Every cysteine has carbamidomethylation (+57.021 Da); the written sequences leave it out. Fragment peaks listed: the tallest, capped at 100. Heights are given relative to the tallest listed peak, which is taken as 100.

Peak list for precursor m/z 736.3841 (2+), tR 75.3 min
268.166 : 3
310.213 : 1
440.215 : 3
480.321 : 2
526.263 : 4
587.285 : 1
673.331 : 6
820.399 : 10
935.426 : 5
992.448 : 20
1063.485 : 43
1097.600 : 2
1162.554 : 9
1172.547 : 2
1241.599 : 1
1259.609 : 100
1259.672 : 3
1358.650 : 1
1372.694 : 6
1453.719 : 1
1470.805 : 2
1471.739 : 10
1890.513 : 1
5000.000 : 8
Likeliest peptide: VLPVAGDFFSYTR
Confidence: very strong
Mass error: +2.0 ppm
Intensity explained: 88%
Cleavages seen: 9 of 12
Measured neutral mass: 1470.754 Da
Fragment matches: internal PVA 268.166 | b3 310.213 | internal PVAGD 440.215 | b5 480.321 | y4 526.263 | internal PVAGDF 587.285 | y5 673.331 | y6 820.399 | y7 935.426 | y8 992.448 | y9 1063.485 | y10 1162.554 | y11-H2O 1241.599 | y11 1259.609 | y12 1372.694

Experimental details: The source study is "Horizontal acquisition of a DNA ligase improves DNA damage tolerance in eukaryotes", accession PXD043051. Source species: Adineta vaga. Sample details: material: whole animal soluble protein extract. Digestion protease: trypsin. Instrument of acquisition: timsTOF Pro.